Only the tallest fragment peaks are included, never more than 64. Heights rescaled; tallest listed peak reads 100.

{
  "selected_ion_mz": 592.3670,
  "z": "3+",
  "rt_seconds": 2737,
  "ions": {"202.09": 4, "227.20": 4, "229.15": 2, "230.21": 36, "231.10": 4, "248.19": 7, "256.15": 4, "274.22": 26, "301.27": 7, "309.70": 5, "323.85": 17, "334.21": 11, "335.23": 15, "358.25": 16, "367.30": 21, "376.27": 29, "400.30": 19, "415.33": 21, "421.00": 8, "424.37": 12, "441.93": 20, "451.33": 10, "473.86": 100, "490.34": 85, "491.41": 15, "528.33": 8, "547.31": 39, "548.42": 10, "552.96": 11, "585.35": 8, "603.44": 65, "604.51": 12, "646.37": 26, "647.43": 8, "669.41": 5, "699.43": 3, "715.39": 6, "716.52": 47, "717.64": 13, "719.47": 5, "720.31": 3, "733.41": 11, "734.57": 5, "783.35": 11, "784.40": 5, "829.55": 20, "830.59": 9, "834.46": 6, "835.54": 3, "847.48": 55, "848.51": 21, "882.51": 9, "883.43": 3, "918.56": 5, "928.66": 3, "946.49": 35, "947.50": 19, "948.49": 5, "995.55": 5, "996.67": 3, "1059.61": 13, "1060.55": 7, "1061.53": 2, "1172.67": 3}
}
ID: [TMT6plex]-AVM[Oxidation]VSNVLLINK[TMT6plex]
Est. probability: 99%
Runners-up: nothing close
Elemental formula: C74[13C]8H145N17[15N]2O21S
Mass error: -0.0 ppm
Explained intensity: 79%
Bond coverage: 11 of 11
From protein: Guanine deaminase (Gda, Q9R111)
Location: 346-357
Species: Mus musculus
Neutral mass: 1774.079 Da
Order taken from the database: none
What each peak is:
376.27	y1+
490.34	y2+
603.44	y3+
716.52	y4+
829.55	y5+
928.66	y6+
301.27	b1+
400.30	b2+
547.31	b3+
274.22	b3++
646.37	b4+
323.85	b4++
733.41	b5+
367.30	b5++
847.48	b6+
424.37	b6++
946.49	b7+
473.86	b7++
1059.61	b8+
1172.67	b9+
358.25	y1-H2O+
585.35	y3-H2O+
699.43	y4-NH3+
715.39	b5-H2O+
415.33	y5++ or b6-H2O++
491.41	y2+ isotope
548.42	b3+ isotope
604.51	y3+ isotope
647.43	b4+ isotope
717.64	y4+ isotope
734.57	b5+ isotope
830.59	y5+ isotope
848.51	b6+ isotope
947.50	b7+ isotope
1060.55	b8+ isotope

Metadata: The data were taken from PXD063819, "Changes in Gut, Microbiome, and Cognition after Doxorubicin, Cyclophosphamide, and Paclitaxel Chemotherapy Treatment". Sample from Mus musculus. Peptides were produced with trypsin as the protease. The measurements were made on Orbitrap Eclipse. The fragment scans are low resolution (about ±0.5 m/z).